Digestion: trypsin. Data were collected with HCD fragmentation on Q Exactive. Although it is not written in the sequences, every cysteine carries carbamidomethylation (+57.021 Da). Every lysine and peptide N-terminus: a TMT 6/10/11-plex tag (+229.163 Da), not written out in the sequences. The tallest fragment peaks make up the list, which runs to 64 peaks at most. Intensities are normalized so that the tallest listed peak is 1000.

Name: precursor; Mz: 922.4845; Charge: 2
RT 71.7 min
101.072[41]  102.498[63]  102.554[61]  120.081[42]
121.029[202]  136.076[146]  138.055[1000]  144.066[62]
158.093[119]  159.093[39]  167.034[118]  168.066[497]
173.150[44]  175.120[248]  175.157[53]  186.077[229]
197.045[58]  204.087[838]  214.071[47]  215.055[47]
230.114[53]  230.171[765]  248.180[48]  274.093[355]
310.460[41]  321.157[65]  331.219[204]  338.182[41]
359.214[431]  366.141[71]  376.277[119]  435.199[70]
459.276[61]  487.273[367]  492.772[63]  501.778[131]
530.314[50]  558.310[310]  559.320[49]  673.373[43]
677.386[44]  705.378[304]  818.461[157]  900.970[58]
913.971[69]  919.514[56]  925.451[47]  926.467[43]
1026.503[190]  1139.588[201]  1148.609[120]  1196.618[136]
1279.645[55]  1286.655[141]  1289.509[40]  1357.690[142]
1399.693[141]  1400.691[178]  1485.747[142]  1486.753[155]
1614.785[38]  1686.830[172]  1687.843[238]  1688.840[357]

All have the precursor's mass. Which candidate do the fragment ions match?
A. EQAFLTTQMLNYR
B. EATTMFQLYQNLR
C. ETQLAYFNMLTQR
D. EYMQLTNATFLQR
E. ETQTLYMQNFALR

EQAFLTTQMLNYR, option A. Matches among the b and y ions: 16 for A, 4 for B, 4 for C, 3 for D and 3 for E.

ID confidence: 0.99
Identified fragments: immonium Q = 101.072; immonium F = 120.081; immonium Y = 136.076; y1-NH3 = 158.093; y1 = 175.120; tag ion = 230.171; y2-NH3 = 321.157; a1 = 331.219; y2 = 338.182; b1 = 359.214; y3-NH3 = 435.199; a2 = 459.276; b2 = 487.273; a3 = 530.314; b3 = 558.310; a4 = 677.386; b4 = 705.378; b5 = 818.461; precursor-NH3(2+) = 913.971; b6 = 919.514; y7 = 925.451; y8 = 1026.503; y9 = 1139.588; b8 = 1148.609; b9 = 1279.645; y10 = 1286.655; y11 = 1357.690; y12 = 1485.747; y12 isotope = 1486.753